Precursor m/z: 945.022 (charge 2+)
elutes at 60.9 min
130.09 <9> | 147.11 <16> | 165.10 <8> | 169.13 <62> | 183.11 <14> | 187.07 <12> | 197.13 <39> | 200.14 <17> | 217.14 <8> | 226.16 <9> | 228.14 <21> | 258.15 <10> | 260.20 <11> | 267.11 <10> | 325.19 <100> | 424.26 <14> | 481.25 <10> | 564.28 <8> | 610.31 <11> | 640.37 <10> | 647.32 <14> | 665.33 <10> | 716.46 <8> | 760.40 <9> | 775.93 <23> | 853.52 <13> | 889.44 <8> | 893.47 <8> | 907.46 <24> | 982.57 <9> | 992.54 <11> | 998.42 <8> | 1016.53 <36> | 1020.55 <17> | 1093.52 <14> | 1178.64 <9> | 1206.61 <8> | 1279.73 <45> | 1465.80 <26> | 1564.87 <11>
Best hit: PVQVGEPTVEHTIEILK (confidence 90%)
Modifications: none; Elemental formula: C85H141N21O27; Monoisotopic mass: 1888.0306 Da; Explained intensity: 65%; Cleavages seen: 9 of 16; Taxon: Mycolicibacterium smegmatis; Peptide ends: one end was not made by the enzyme; Order taken from the database: P1-V2, G5-E6, P7-V9, T12-I15
Identified fragments: y1-NH3 (130.09), y1 (147.11), a2 (169.13), int. GE (187.07), b2 (197.13), int. VQ-CO (200.14), int. VQ (228.14), y2 (260.20), int. EH (267.11), b3 (325.19), b4 (424.26), int. EHTI (481.25), int. PTVEH (564.28), y11++ (640.37), int. PTVEHT (665.33), y6 (716.46), y7 (853.52), y8 (982.57), y11 (1279.73), y13 (1465.80), y14 (1564.87)

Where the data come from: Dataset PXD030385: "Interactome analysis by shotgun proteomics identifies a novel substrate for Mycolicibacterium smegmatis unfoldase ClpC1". Sample source (organism): Mycolicibacterium smegmatis MC2 155. Experimental condition: strain: MC2155; treatment: anti-FLAG co-immunoprecipitation. Cleaved with trypsin. For these measurements the instrument was Q Exactive.